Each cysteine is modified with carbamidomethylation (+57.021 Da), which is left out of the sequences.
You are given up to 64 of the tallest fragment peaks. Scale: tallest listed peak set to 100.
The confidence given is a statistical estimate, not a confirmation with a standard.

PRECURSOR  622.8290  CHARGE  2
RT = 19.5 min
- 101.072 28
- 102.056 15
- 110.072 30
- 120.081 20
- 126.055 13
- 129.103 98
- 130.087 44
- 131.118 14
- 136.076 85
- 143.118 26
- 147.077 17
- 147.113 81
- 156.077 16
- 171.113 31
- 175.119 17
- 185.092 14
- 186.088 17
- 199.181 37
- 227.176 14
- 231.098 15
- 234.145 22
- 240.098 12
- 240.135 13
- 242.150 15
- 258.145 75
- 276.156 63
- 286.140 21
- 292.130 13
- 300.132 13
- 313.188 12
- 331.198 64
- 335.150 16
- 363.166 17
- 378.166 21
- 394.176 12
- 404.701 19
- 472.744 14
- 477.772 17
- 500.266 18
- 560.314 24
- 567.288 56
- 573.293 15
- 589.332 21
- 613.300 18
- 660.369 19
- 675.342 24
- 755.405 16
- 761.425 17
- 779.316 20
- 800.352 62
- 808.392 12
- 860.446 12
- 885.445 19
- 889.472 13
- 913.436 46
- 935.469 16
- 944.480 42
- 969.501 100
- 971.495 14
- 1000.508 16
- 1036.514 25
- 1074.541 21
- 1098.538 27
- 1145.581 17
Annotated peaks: 147.113 -> y1; 276.156 -> y2; 860.446 -> y7; 1074.541 -> y9; 1145.581 -> y10; 573.293 -> y10++; 171.113 -> b2; 286.140 -> b3; 755.405 -> b7; 969.501 -> b9; 1098.538 -> b10; 129.103 -> y1-H2O; 130.087 -> y1-NH3; 143.118 -> a2; 258.145 -> a3; 102.056 -> immonium E
Peptide: VADVVRDVDEK
Chance of being right: 0.99
Molecular formula: C52H89N15O20; Monoisotopic mass: 1243.6408 Da; Mass error: +2.1 ppm; Share of listed intensity explained: 38%; Bond coverage: 7 of 10; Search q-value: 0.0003; Protein match: Tropomyosin-1-like (LOC116307355, A0A6P8J928); Residues: 106-116

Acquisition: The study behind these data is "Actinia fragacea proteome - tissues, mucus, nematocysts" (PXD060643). Material from Actinia fragacea was analysed. Digestion protease: trypsin. The measurements used Q Exactive HF as the mass spectrometer and HCD for fragmentation.